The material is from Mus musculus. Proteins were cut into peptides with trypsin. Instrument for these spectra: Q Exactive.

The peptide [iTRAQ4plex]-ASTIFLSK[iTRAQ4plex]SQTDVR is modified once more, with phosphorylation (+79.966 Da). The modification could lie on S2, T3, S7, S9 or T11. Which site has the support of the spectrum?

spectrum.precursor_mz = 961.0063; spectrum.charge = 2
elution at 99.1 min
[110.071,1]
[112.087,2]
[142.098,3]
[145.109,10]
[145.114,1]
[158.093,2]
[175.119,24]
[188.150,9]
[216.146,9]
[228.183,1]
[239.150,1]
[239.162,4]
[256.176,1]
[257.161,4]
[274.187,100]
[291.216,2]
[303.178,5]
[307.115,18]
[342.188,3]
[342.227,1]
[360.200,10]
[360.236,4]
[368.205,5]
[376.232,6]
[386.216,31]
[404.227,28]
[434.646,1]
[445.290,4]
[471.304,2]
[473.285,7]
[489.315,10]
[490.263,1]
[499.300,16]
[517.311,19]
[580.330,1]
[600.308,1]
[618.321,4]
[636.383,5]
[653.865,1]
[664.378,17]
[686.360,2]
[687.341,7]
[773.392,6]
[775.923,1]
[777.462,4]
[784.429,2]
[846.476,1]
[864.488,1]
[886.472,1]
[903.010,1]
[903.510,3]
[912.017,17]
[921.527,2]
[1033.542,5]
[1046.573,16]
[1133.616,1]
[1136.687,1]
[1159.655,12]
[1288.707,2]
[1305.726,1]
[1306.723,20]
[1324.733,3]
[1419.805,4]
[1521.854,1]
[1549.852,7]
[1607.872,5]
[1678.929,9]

site: S9 | peptide: [iTRAQ4plex]-ASTIFLSK[iTRAQ4plex]S[Phospho]QTDVR. Take b7 at 864.488 and b8 at 1136.687: this evidence fits S9 and not S7. Modification at S9 explains y4 at 490.263 and y5 at 618.321; modification at T11 does not. Compatible with b3 at 404.227, b4 at 517.311 and b5 at 664.378: S9. Not compatible: T3.

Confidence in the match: 98%
Fragment ions:
175.12	y1
274.19	y2
490.26	y4
618.32	y5
216.15	b1
303.18	b2
404.23	b3
517.31	b4
664.38	b5
777.46	b6
864.49	b7
1136.69	b8
158.09	y1-17
256.18	y2-18
257.16	y2-17
600.31	y5-18
687.34	y6-98
1046.57	y8-98
1159.66	y9-98
580.33	y9-98^2
1306.72	y10-98
653.87	y10-98^2
1419.81	y11-98
386.22	b3-18
499.30	b4-18
1549.85	b12-98
188.15	a1
376.23	a3
489.32	a4
636.38	a5
912.02	parent-98^2
342.23	internal SK[iTRAQ4plex]-18
360.24	internal SK[iTRAQ4plex]
112.09	imm R-17
145.11	intact tag